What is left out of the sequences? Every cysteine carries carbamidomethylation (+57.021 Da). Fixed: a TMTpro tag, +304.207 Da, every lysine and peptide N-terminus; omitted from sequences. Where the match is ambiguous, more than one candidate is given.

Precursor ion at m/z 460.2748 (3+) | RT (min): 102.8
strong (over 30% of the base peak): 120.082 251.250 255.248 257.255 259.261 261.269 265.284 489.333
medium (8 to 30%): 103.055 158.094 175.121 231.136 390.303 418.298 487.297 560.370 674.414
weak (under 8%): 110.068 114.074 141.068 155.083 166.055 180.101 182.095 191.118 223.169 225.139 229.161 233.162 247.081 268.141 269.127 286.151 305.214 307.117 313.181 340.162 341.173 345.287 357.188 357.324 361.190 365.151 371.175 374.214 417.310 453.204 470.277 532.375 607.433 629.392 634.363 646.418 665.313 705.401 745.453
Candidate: LAANAFLAQR
Probability: 99%
Chemical formula: C56[13C]7H104N16[15N]2O16
Calculated monoisotopic mass: 1377.8053 Da
Mass error: -2.0 ppm
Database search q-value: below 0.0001
Neutral mass: 1377.803 Da
Annotated peaks:
120.082 → immonium F
158.094 → y1-NH3
175.121 → y1
286.151 → y2-NH3
305.214 → whole tag
357.188 → y3-NH3
374.214 → y3
390.303 → a1
418.298 → b1
470.277 → y4-NH3
487.297 → y4
489.333 → b2
532.375 → a3
560.370 → b3
634.363 → y5
646.418 → a4
674.414 → b4
705.401 → y6
745.453 → b5

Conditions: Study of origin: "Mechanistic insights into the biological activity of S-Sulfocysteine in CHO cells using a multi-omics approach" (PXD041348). Sample origin: Cricetulus griseus. Experimental condition: run type: fraction series; strain: CHO-K1 GS; material: cells; extract: tryptic peptides, high pH reversed-phase fraction; fraction: fraction 4. The proteins were cleaved with trypsin. For these measurements the instrument was timsTOF Pro.